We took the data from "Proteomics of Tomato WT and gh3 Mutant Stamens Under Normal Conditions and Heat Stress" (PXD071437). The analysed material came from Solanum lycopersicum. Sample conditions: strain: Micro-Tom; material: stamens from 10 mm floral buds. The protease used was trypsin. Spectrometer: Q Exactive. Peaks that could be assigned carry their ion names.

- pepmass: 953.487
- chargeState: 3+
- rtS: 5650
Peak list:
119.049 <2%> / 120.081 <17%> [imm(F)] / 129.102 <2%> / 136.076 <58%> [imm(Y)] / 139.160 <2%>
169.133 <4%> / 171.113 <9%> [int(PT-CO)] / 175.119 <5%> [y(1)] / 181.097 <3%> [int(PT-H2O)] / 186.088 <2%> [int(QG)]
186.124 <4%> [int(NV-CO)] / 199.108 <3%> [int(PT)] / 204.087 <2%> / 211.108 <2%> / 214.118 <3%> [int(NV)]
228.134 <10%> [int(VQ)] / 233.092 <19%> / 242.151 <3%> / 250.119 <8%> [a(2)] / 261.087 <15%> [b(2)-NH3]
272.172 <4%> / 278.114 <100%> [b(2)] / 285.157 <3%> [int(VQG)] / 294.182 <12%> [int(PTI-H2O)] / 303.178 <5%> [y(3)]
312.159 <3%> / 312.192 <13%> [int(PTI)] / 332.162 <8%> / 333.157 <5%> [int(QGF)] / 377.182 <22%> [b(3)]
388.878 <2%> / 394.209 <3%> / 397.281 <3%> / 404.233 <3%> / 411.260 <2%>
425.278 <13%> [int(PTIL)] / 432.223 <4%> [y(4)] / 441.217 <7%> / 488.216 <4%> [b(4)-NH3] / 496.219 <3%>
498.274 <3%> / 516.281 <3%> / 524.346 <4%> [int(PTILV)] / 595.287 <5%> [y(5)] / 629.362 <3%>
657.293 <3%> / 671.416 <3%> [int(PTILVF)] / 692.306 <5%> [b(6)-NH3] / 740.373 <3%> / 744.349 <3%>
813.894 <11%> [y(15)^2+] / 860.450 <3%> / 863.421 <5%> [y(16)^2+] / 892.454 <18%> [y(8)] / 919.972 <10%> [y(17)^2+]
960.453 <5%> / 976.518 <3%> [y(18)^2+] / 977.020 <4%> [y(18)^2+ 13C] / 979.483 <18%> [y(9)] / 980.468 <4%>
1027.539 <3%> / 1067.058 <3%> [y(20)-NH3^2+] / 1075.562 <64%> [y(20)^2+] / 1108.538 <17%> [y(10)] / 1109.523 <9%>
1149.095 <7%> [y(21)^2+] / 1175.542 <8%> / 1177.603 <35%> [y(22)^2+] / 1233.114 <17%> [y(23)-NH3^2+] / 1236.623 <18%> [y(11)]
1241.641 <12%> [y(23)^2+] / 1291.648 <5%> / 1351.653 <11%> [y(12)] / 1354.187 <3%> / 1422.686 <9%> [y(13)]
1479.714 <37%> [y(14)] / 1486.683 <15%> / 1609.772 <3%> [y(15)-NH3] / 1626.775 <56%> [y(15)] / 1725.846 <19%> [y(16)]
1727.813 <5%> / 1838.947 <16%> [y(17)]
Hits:
1) YNVQGFPTILVFGADKESPVTYEGAR (99%)
PTMs: none; Intensity explained: 83%; Bond coverage: 20 of 25; From protein: protein disulfide-isomerase (LOC101266349, A0A3Q7HDI6); Residues: 224-249; Species: Solanum lycopersicum; Stretches of unproven order: Y1-N2, P7-T8, P19-T21, G24-A25